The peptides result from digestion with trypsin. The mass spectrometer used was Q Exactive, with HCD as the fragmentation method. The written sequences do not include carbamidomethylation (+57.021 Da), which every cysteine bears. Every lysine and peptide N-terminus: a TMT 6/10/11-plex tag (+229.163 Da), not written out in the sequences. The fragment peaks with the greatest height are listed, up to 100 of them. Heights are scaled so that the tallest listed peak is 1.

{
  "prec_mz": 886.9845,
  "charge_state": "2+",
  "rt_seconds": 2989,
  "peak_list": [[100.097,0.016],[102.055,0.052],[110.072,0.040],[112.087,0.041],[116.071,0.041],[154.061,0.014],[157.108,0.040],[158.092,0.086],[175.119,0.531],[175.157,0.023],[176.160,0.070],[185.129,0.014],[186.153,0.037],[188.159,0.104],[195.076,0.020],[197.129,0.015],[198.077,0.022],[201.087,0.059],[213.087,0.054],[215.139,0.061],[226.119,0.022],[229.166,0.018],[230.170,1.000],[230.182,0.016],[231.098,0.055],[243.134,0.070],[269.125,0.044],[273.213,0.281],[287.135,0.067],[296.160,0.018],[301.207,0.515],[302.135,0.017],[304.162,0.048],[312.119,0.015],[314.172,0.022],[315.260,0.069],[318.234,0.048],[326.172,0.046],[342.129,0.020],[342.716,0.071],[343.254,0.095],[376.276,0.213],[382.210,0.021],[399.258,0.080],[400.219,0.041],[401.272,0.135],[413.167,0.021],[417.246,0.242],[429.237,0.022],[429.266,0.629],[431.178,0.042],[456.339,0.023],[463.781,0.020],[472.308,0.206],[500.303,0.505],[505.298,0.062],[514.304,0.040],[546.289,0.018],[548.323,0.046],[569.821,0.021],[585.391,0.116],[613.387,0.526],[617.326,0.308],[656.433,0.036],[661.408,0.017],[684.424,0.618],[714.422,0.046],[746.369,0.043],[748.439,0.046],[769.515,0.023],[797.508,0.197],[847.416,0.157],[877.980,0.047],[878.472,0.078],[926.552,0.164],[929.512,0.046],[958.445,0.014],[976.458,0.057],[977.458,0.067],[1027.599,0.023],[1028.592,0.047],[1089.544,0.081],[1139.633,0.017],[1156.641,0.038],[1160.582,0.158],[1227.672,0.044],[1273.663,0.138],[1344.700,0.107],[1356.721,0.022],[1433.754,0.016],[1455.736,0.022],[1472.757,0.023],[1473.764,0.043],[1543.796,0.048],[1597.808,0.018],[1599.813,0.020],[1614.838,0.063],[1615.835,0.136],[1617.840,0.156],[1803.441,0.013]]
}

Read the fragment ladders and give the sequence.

Precursor m/z 886.9845 at 2+ works out to 1771.954 Da neutral mass.

Starting from water plus a proton (19.018), the y series reads from the C-terminus:
y1 175.119: +156.101 = R
y2 304.162: +129.043 = E
y3 417.246: +113.084 = L/I
y4 546.289: +129.043 = E
y5 617.326: +71.037 = A
y6 746.369: +129.043 = E
y7 847.416: +101.047 = T
y8 976.458: +129.042 = E
y9 1089.544: +113.086 = L/I
y10 1160.582: +71.038 = A
y11 1273.663: +113.081 = L/I
y12 1344.700: +71.037 = A
y13 1472.757: +128.057 = Q
Subtract the last y ion from the whole peptide (MH+): 300.20 = A with the terminal +229.16

We read the b series from the N-terminus, starting from a proton (1.007):
b1 301.207: +300.200 = A with the terminal +229.16
b2 429.266: +128.059 = Q
b3 500.303: +71.037 = A
b4 613.387: +113.084 = L/I
b5 684.424: +71.037 = A
b6 797.508: +113.084 = L/I
b7 926.552: +129.044 = E
b8 1027.599: +101.047 = T
b9 1156.641: +129.042 = E
b10 1227.672: +71.031 = A
b11 1356.721: +129.049 = E
MH+ minus water minus the last b ion: 398.23 = a stretch that the mass alone does not identify

The spectrum matches AQALAIETEAELER, whose calculated mass is 1771.952 Da. The ladders do not distinguish L from I.

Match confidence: high, 99%
Peak identities: [(175.119, "y1"), (304.162, "y2"), (417.246, "y3"), (546.289, "y4"), (617.326, "y5"), (746.369, "y6"), (847.416, "y7"), (976.458, "y8"), (1089.544, "y9"), (1160.582, "y10"), (1273.663, "y11"), (1344.700, "y12"), (1472.757, "y13"), (301.207, "b1"), (429.266, "b2"), (500.303, "b3"), (613.387, "b4"), (684.424, "b5"), (797.508, "b6"), (926.552, "b7"), (1027.599, "b8"), (1156.641, "b9"), (1227.672, "b10"), (1356.721, "b11"), (157.108, "y1-H2O"), (158.092, "y1-NH3"), (287.135, "y2-NH3"), (400.219, "y3-NH3"), (958.445, "y8-H2O"), (1455.736, "y13-NH3"), (273.213, "a1"), (401.272, "a2"), (472.308, "a3"), (585.391, "a4"), (656.433, "a5"), (769.515, "a6"), (877.980, "precursor-H2O²⁺"), (878.472, "precursor-NH3²⁺"), (185.129, "internal-AL"), (201.087, "internal-EA"), (213.087, "internal-ET-H2O"), (215.139, "internal-IE-CO"), (231.098, "internal-ET"), (243.134, "internal-IE"), (296.160, "internal-AIE-H2O"), (302.135, "internal-TEA"), (314.172, "internal-AIE"), (431.178, "internal-ETEA"), (102.055, "Imm-E"), (112.087, "Imm-R-NH3"), (230.170, "tag ion"), (977.458, "y8+i")]